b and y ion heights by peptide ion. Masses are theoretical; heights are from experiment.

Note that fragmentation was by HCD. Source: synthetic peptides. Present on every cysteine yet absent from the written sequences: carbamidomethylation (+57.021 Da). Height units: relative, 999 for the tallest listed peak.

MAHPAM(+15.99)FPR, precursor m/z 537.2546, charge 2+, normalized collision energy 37
175.119 143 y1
272.172 71 y2
340.144 619 b3
367.686 166 y6++
419.240 71 y3
436.216 119 y7++
566.276 48 y4
637.313 143 y5
734.365 999 y6
871.424 48 y7

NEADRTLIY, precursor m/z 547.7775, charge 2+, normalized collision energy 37
182.081 999 y1
244.093 380 b2
293.633 20 b5++
295.165 230 y2
315.130 80 b3
344.156 90 b6++
430.157 10 b4
586.258 170 b5
665.398 190 y5
687.306 509 b6
780.425 280 y6
800.390 939 b7
851.462 959 y7
913.474 200 b8
980.505 80 y8

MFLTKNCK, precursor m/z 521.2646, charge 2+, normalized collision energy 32
147.113 110 y1
279.116 759 b2
307.143 170 y2
325.668 50 y5++
382.210 340 y6++
392.200 90 b3
421.186 390 y3
455.744 480 y7++
493.248 30 b4
549.281 310 y4
650.329 859 y5
735.386 20 b6
763.413 999 y6
895.416 10 b7
910.482 350 y7

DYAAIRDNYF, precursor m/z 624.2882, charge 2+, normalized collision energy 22
166.086 539 y1
279.098 719 b2
329.150 200 y2
350.135 539 b3
421.172 330 b4
460.217 80 b8++
485.243 60 y8++
534.256 60 b5
541.749 340 b9++
566.775 20 y9++
690.357 80 b6
714.321 370 y5
805.384 50 b7
827.405 549 y6
898.442 769 y7
919.427 589 b8
969.479 999 y8
1082.490 599 b9

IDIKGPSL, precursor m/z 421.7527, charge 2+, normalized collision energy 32
132.102 240 y1
219.134 160 y2
229.118 370 b2
316.187 330 y3
342.202 20 b3
356.205 30 b7++
373.208 589 y4
470.297 10 b4
501.303 999 y5
527.319 40 b5
614.387 669 y6
624.372 30 b6
711.404 130 b7
729.414 989 y7

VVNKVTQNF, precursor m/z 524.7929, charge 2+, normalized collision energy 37
166.086 759 y1
199.144 999 b2
280.129 460 y2
313.187 320 b3
385.232 20 b7++
441.282 599 b4
509.235 140 y4
540.350 669 b5
608.304 50 y5
641.398 210 b6
736.399 150 y6
769.457 150 b7
850.442 539 y7
883.500 30 b8
949.510 120 y8

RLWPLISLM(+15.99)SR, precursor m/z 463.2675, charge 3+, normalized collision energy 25
175.119 20 y1
228.640 30 b3++
261.639 40 y4++
262.151 50 y2
270.192 40 b2
277.166 270 b4++
305.155 70 y5++
333.708 50 b5++
361.697 90 y6++
409.186 190 y3
433.766 30 b7++
456.272 320 b3
466.765 20 y8++
522.270 180 y4
609.302 999 y5
666.409 989 b5
722.387 430 y6
779.493 130 b6
835.471 30 y7
866.525 30 b7

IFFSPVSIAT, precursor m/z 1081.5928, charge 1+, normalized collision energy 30
191.103 150 y2
261.160 999 b2
391.219 90 y4
408.228 440 b3
495.260 609 b4
587.340 789 y6
592.313 240 b5
674.372 120 y7
691.381 250 b6
778.413 180 b7
891.497 70 b8
962.535 40 b9

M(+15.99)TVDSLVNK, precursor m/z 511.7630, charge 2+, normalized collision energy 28
147.113 100 y1
249.090 450 b2
261.156 400 y2
348.159 140 b3
360.224 210 y3
387.721 50 y7++
463.186 50 b4
473.308 80 y4
550.218 20 b5
560.340 330 y5
663.302 30 b6
675.367 999 y6
762.370 20 b7
774.436 849 y7
875.483 240 y8